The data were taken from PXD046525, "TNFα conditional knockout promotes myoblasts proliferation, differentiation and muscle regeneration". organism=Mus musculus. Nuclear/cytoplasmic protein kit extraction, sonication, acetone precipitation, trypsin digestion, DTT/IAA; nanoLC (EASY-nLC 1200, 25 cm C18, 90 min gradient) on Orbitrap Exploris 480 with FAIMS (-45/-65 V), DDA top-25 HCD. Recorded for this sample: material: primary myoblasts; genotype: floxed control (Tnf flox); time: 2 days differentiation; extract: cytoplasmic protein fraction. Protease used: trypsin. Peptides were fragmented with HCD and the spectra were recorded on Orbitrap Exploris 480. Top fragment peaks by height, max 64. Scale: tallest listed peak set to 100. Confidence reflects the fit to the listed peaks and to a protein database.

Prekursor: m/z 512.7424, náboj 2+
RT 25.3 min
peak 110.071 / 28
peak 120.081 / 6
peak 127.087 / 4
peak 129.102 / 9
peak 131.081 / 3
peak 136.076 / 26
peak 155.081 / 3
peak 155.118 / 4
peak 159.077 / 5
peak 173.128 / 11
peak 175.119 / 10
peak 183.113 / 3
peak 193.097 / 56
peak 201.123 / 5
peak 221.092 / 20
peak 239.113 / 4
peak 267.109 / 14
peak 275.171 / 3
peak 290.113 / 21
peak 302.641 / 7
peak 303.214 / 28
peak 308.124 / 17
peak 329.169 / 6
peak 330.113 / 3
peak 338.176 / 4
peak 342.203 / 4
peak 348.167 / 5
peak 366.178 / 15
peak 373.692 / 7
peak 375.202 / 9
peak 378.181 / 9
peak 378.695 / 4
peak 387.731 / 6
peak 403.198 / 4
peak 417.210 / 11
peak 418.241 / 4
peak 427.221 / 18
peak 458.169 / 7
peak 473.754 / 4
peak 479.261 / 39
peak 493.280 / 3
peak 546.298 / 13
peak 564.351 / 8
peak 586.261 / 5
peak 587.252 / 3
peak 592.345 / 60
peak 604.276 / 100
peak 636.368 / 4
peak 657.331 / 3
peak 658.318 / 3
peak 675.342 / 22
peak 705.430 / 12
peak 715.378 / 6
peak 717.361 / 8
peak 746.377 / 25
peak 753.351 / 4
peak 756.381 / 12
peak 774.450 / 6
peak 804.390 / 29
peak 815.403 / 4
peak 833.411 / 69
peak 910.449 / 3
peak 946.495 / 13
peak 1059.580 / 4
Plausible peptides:
- GYSIPECQK - 99%
PTMs: none
Elemental formula: C44H69N11O15S
Calculated monoisotopic mass: 1023.4695 Da
Bond coverage: 5 of 8
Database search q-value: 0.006
Order taken from the database: G1-Y2, P5-E6, Q8-K9
Peaks accounted for: y1-H2O = 129.102; Imm-Y = 136.076; a2 = 193.097; b2 = 221.092; y2 = 275.171; b3-H2O = 290.113; y5++ = 302.641; b3 = 308.124; internal PEC = 330.113; y3 = 378.181; b4-H2O = 403.198; internal SIPE = 427.221; internal PECQ = 458.169; y5-H2O = 586.261; y5-NH3 = 587.252; y5 = 604.276; y6 = 717.361; y7 = 804.390